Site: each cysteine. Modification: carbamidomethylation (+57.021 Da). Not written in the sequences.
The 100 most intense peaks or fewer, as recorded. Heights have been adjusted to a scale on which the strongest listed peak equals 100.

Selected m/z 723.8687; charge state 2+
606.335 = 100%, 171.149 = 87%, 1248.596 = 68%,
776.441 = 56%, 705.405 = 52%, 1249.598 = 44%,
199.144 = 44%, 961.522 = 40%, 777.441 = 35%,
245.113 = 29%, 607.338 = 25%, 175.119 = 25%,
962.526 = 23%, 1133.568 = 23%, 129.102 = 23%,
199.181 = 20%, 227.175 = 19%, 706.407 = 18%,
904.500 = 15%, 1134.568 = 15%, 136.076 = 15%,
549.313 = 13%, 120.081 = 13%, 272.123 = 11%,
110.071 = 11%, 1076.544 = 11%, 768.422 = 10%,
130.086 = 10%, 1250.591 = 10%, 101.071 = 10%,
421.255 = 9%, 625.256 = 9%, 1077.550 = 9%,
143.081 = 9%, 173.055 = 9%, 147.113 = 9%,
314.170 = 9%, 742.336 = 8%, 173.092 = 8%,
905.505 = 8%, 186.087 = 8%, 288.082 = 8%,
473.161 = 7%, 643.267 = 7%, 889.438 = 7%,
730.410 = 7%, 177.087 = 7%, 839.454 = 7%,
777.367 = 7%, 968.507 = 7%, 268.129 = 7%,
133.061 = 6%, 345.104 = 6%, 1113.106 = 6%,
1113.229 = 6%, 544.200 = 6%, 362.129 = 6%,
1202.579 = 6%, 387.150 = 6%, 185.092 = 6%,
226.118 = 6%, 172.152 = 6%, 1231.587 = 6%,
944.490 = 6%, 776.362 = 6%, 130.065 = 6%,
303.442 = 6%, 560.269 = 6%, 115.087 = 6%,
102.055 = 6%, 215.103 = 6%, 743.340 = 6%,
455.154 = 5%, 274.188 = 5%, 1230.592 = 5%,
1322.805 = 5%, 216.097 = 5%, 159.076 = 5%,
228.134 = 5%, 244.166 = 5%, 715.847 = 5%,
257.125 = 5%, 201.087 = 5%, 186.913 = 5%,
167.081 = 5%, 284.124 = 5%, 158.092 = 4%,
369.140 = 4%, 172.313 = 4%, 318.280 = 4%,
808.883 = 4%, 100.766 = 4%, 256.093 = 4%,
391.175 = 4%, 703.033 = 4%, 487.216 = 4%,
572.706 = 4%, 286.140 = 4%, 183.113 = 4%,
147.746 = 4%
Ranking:
1) VVDGDGQAVGGAFVR (99%)
Theoretical neutral mass: 1445.7263 Da
Mass error: -2.4 ppm
Bonds covered: 12 of 14
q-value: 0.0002
From protein: Uncharacterized protein Rv0814c (sseC2, P0CG95)
Observed mass: 1445.723 Da
Residues whose order the peaks leave open: G11-A12
Peak assignments:
* 101.071 = immonium Q
* 120.081 = immonium F
* 158.092 = y1-NH3
* 171.149 = a2
* 172.152 = a2 iso1
* 173.055 = DG internal
* 175.119 = y1
* 186.087 = GQ internal
* 199.144 = b2
* 215.103 = VD internal
* 228.134 = AVG internal
* 257.125 = GQA internal
* 272.123 = VDG internal
* 274.188 = y2
* 288.082 = DGD internal
* 314.170 = b3
* 345.104 = DGDG internal
* 387.150 = VDGD internal
* 421.255 = y3
* 549.313 = y5
* 606.335 = y6
* 607.338 = y6 iso1
* 705.405 = y7
* 706.407 = y7 iso1
* 742.336 = b8
* 743.340 = b8 iso1
* 776.441 = y8
* 777.441 = y8 iso1
* 904.500 = y9
* 905.505 = y9 iso1
* 944.490 = y10-NH3
* 961.522 = y10
* 962.526 = y10 iso1
* 1076.544 = y11
* 1077.550 = y11 iso1
* 1133.568 = y12
* 1134.568 = y12 iso1
* 1230.592 = y13-H2O
* 1231.587 = y13-H2O iso1
* 1248.596 = y13
* 1249.598 = y13 iso1
* 1250.591 = y13 iso2

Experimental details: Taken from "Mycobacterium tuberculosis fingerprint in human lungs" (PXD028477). Species in the dataset: Homo sapiens and Mycobacterium tuberculosis H37Rv. The sample: material: exhaled breath condensate; extract: total protein, trypsin digest. Digest: trypsin. Data acquired on Q Exactive HF-X.